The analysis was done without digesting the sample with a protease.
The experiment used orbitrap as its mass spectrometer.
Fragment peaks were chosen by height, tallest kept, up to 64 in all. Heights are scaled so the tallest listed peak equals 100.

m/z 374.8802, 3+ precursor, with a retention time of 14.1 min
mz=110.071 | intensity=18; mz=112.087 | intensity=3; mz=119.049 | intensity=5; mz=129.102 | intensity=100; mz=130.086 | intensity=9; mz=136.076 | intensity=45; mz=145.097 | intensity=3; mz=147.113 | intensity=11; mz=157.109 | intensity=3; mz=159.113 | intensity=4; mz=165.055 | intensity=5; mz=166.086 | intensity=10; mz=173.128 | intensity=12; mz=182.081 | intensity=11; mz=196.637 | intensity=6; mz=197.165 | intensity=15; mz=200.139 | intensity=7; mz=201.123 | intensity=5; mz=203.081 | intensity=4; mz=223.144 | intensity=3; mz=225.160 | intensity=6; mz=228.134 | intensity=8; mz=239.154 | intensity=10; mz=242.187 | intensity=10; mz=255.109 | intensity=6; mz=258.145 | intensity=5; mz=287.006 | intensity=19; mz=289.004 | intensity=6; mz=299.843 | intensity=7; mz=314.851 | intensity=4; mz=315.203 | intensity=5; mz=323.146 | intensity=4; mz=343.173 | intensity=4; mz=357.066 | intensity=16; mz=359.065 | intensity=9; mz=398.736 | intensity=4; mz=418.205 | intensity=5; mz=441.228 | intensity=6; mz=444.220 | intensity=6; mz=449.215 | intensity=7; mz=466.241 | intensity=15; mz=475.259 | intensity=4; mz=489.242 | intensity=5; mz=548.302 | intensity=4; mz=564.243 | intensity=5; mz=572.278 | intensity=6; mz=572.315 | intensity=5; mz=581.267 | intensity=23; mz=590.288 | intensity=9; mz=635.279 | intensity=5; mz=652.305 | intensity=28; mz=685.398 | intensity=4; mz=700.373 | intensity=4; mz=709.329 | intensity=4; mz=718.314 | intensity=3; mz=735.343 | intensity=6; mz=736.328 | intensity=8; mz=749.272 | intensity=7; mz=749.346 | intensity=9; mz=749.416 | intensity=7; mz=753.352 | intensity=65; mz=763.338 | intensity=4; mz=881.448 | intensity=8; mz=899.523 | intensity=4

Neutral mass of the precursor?
1121.619 Da, the result of (m/z minus 1.00728) times 3.

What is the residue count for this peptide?
Number of residues: 9.

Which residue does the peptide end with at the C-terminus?
Tyrosine, symbol Y.

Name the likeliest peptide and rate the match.
1. KIKTADRQY | 99%

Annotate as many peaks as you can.
182.081 y1 +Y
466.241 y3 +RQ
581.267 y4 +D
652.305 y5 +A
753.352 y6 +T
881.448 y7 +K
441.228 y7++
242.187 b2 +KI
449.215 y3-NH3
564.243 y4-NH3
635.279 y5-NH3
735.343 y6-H2O
736.328 y6-NH3
225.160 b2-NH3
398.736 b7-NH3++
343.173 int. ADR
444.220 int. TADR
112.087 R-NH3 immonium
136.076 Y immonium

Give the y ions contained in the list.
y1, y3, y4, y5, y6 and y7.

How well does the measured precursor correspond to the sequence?
Calculated m/z: 374.8804; error: -0.5 ppm.